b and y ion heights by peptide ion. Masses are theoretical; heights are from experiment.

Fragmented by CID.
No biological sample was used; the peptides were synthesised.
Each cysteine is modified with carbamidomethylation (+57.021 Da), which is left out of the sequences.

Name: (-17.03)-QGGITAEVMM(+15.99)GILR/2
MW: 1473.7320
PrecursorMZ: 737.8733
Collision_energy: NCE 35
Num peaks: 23
288.203 679 y(2)
339.166 100 b(4)
401.287 160 y(3)
440.214 549 b(5)
458.309 789 y(4)
482.751 40 y(8)²⁺
511.251 270 b(6)
518.270 20 y(9)²⁺
568.794 390 y(10)²⁺
605.344 559 y(5)
625.336 130 y(11)²⁺
640.294 779 b(7)
653.846 90 y(12)²⁺
682.357 40 y(13)²⁺
835.453 869 y(7)
870.403 380 b(9)
964.495 999 y(8)
1017.438 509 b(10)
1035.533 549 y(9)
1074.459 170 b(11)
1136.580 330 y(10)
1187.543 899 b(12)
1300.628 390 b(13)

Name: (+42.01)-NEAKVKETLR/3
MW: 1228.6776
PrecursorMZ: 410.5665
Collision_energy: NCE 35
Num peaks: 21
175.119 90 y(1)
195.129 10 y(3)²⁺
286.103 70 b(2)
288.203 60 y(2)
323.698 100 y(5)²⁺
356.703 20 b(6)²⁺
357.140 40 b(3)
373.232 210 y(6)²⁺
389.251 180 y(3)
421.224 20 b(7)²⁺
437.279 120 y(7)²⁺
471.748 40 b(8)²⁺
472.798 430 y(8)²⁺
485.235 40 b(4)
518.293 240 y(4)
528.290 270 b(9)²⁺
537.319 999 y(9)²⁺
584.304 30 b(5)
646.388 30 y(5)
712.399 20 b(6)
745.457 20 y(6)

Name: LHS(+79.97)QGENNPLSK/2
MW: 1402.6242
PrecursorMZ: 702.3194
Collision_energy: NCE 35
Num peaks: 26
234.145 280 y(2)
251.150 729 b(2)
336.687 20 y(6)²⁺
347.229 30 y(3)
418.149 70 b(3)
444.282 519 y(4)
480.682 20 b(8)²⁺
493.749 20 y(9)²⁺
529.209 80 b(9)²⁺
546.207 60 b(4)
558.325 260 y(5)
585.751 20 b(10)²⁺
603.229 60 b(5)
629.267 80 b(11)²⁺
645.777 989 y(11)²⁺
672.367 320 y(6)
732.271 120 b(6)
801.410 120 y(7)
846.314 170 b(7)
858.432 579 y(8)
960.357 450 b(8)
986.490 509 y(9)
1057.410 30 b(9)
1153.489 999 y(10)
1170.494 250 b(10)
1257.526 70 b(11)